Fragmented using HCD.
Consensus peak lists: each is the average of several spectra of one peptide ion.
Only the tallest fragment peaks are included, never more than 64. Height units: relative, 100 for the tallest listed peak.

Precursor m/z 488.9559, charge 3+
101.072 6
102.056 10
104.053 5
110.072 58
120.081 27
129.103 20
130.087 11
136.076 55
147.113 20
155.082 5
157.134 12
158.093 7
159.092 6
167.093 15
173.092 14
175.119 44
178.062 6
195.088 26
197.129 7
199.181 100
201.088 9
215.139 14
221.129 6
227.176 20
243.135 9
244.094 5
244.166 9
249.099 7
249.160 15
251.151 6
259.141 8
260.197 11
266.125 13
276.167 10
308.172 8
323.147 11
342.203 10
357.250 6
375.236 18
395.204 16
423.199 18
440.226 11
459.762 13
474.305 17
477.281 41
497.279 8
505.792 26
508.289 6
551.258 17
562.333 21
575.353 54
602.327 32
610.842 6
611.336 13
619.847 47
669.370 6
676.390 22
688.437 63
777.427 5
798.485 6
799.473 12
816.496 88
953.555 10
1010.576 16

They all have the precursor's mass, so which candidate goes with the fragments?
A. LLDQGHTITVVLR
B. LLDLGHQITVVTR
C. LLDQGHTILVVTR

B, i.e. LLDLGHQITVVTR. The number of matched b and y ions is 6 for A, 17 for B and 9 for C.

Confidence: confident, 99%
Labelled peaks: a2+ 199.18; y7+ 816.50; y6+ 688.44; imm H 110.07; y5+ 575.35; y11++ 619.85; y1+ 175.12; y8++ 477.28; GH internal 195.09; y9++ 505.79; y12++ 676.39; y10++ 562.33; b2+ 227.18; y3+ 375.24; DLGH internal 423.20; y4+ 474.31; y9+ 1010.58; GH-CO internal 167.09; IT internal 215.14; HQ internal 266.13; y11-NH3++ 611.34; y7-NH3+ 799.47; GHQ internal 323.15; y2+ 276.17; y8+ 953.56; b3+ 342.20; y2-NH3+ 259.14; LGH internal 308.17; y9-NH3++ 497.28; IT-H2O internal 197.13; y1-NH3+ 158.09; y11-H2O++ 610.84; y7-H2O+ 798.49; imm Q 101.07; b7+ 777.43